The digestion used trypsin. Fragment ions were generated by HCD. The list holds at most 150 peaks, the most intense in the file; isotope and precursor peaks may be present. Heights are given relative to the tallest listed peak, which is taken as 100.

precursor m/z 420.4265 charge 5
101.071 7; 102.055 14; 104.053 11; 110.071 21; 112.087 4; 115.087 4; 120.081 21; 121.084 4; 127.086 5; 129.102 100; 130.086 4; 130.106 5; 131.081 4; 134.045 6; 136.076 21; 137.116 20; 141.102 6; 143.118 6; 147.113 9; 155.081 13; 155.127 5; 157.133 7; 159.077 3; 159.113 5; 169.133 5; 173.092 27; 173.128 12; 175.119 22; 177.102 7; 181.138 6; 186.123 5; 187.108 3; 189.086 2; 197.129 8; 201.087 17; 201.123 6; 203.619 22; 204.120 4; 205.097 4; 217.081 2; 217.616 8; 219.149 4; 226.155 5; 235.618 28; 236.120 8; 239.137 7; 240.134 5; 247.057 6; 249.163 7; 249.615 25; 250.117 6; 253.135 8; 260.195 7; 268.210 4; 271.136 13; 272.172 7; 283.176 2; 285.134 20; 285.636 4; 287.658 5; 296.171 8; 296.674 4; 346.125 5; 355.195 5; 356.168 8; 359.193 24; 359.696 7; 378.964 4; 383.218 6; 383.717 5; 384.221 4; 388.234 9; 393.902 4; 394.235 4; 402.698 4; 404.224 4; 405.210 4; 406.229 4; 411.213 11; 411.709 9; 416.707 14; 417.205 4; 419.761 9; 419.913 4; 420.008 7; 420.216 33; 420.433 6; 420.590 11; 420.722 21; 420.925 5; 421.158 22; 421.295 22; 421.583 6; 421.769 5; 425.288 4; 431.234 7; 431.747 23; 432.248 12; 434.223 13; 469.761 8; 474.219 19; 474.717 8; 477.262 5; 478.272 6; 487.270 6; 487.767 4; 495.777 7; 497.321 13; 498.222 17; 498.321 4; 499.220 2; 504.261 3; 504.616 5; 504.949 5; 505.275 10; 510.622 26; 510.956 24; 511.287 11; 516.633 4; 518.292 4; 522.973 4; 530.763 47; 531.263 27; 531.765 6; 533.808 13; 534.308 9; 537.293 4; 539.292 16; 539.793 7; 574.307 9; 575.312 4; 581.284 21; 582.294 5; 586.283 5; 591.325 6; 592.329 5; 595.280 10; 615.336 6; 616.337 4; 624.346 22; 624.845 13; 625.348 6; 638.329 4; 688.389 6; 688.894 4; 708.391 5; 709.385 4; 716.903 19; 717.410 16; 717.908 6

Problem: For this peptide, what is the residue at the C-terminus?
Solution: That is arginine (R).

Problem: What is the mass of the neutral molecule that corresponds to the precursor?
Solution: 2097.096 Da, obtained as 5 × (m/z − 1.00728).

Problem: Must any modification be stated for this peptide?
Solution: Yes. On the peptide: oxidation on M3.

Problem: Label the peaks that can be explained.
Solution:
175.12  y1
296.17  y4(2+)
388.23  y6(2+)
431.75  y7(2+)
495.78  y8(2+)
539.29  y9(2+)
624.35  y11(2+)
688.39  y12(2+)
716.90  y13(2+)
478.27  y13(3+)
510.62  y14(3+)
498.22  b4
249.62  b4(2+)
285.13  b5(2+)
574.31  y4-NH3
287.66  y4-NH3(2+)
615.34  y11-H2O(2+)
708.39  y13-NH3(2+)
434.22  b4-CH4SO
283.18  internal-PGK
101.07  Q immonium
104.05  M immonium
110.07  H immonium
112.09  R-NH3 immonium
136.08  Y immonium
250.12  b4(2+) isotope
285.64  b5(2+) isotope
296.67  y4(2+) isotope
432.25  y7(2+) isotope
510.96  y14(3+) isotope
511.29  y14(3+) 2nd isotope
539.79  y9(2+) isotope
575.31  y4-NH3 isotope
624.85  y11(2+) isotope
625.35  y11(2+) 2nd isotope
688.89  y12(2+) isotope
717.41  y13(2+) isotope
717.91  y13(2+) 2nd isotope

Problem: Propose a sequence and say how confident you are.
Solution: GRM(+15.99)HAPGKGLSQSALPYRR (0.99)

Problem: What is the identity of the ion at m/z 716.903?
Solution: The ion observed at m/z 716.903 is y13(2+). It represents the last 13 residues (GKGLSQSALPYRR), charge 2+.

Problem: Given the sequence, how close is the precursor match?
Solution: Calculated m/z: 420.4276; error: -2.5 ppm.

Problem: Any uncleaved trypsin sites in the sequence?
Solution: It contains 3, located after R2, K8 and R18.

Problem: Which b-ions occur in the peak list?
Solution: b4 and b5.